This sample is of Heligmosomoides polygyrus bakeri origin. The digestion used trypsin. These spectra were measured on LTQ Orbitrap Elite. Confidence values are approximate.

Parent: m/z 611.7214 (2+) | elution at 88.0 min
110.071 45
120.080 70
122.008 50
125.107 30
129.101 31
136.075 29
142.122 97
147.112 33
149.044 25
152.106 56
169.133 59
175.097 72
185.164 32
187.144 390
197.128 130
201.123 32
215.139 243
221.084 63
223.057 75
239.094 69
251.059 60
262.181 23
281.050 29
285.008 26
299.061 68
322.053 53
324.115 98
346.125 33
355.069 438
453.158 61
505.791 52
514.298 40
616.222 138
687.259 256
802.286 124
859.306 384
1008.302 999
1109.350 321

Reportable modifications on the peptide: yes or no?
Yes. To report: methylthio (MMTS) blocking on C3 and methylthio (MMTS) blocking on C9.

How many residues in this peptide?
The peptide has 10 residues.

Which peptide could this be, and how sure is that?
LTC(mmts)GDAYEC(mmts)R (99%)

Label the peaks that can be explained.
* 136.08 = imm(Y)
* 187.14 = a2
* 197.13 = b2-H2O
* 215.14 = b2
* 322.05 = internal C(mmts)GD
* 324.12 = y2
* 346.13 = b3-H2O
* 453.16 = y3
* 616.22 = y4
* 687.26 = y5
* 802.29 = y6
* 859.31 = y7
* 1008.30 = y8
* 1109.35 = y9

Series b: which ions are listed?
b2.

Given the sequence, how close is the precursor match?
Theory gives m/z 611.7216; the error is then -0.3 ppm.

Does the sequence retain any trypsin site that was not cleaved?
No missed cleavages.